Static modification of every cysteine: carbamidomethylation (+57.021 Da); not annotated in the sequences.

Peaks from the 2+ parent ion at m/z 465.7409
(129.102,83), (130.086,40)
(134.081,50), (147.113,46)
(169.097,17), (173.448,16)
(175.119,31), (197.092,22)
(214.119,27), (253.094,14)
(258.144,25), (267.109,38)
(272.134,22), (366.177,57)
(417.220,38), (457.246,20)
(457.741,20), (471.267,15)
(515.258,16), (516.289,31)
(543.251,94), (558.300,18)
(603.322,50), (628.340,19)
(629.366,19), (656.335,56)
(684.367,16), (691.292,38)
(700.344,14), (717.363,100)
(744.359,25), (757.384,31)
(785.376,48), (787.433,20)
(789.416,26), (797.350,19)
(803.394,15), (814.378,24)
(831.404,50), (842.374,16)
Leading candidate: VNNSVQNR
Confidence: very strong, 99%
Mods: none
Molecular formula: C36H63N15O14
Error: -0.7 ppm
Share of listed intensity explained: 31%
Cleavages seen: 6 of 7
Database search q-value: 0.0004
From protein: Zinc finger and BTB domain-containing protein 24 (ZBTB24, O43167)
Residues: 188-195
Protein's organism: Homo sapiens
Stretches of unproven order: Q6-N7
Fragment matches:
175.119 → y1
417.220 → y3
516.289 → y4
603.322 → y5
717.363 → y6
831.404 → y7
214.119 → b2
272.134 → y2-NH3
700.344 → y6-NH3
814.378 → y7-NH3
197.092 → b2-NH3

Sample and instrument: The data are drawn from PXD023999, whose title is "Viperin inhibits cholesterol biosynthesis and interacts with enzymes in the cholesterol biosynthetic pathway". The biological source of the sample is Homo sapiens. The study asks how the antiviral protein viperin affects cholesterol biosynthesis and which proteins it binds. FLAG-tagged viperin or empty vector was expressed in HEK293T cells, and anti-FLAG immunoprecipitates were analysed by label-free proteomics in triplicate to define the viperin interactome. The protease used was trypsin. Mass spectrometer: Orbitrap Fusion. Fragmentation method: HCD.